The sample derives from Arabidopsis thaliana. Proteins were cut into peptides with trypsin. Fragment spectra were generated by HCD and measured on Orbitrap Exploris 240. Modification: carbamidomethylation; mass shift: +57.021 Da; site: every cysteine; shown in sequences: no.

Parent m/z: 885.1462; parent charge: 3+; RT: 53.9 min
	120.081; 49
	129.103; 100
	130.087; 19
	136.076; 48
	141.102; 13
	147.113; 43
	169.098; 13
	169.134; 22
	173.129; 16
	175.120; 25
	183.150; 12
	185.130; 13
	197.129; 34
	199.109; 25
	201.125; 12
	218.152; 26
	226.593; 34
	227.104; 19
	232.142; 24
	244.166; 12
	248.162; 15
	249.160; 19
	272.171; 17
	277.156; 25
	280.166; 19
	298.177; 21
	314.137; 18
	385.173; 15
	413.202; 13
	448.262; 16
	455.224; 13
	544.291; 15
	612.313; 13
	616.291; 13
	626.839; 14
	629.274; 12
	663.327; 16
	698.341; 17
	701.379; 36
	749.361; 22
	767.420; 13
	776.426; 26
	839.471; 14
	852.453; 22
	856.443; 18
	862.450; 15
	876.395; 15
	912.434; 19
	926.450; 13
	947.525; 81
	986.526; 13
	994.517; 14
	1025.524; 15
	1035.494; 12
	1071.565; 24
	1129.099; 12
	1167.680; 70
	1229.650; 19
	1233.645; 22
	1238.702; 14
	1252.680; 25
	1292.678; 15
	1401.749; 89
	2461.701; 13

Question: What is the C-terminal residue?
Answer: K (lysine).

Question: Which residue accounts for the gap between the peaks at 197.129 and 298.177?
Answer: Observed difference: 101.048. Matching residue: threonine (T). Residue mass: 101.048.

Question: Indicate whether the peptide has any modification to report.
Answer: The answer is no.

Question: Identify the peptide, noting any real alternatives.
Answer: VPTVDGEVDLKVPAGTQPSTTLVMAK
Assignment confidence: 0.99
Next best: none in contention

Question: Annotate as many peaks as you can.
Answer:
129.10 → y1-H2O
1401.75 → y14
947.53 → y9
147.11 → y1
701.38 → y14^2
197.13 → b2
218.15 → y2
1252.68 → b12
1071.57 → y21^2
1233.65 → y12
169.13 → a2
298.18 → b3
280.17 → b3-H2O
912.43 → b9
130.09 → y1-NH3
698.34 → b7
448.26 → y4
1025.52 → b10
626.84 → b12^2
413.20 → int PTVD
455.22 → int PAGTQ
1129.10 → y22^2
201.13 → y2-NH3

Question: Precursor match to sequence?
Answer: The calculated value is m/z 885.1421, and the resulting error is +4.7 ppm.

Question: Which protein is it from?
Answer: Uncharacterized protein (C24_LOCUS20762, A0A5S9Y0X2), residues 390 to 415; it is shared, with other genes numbering 5.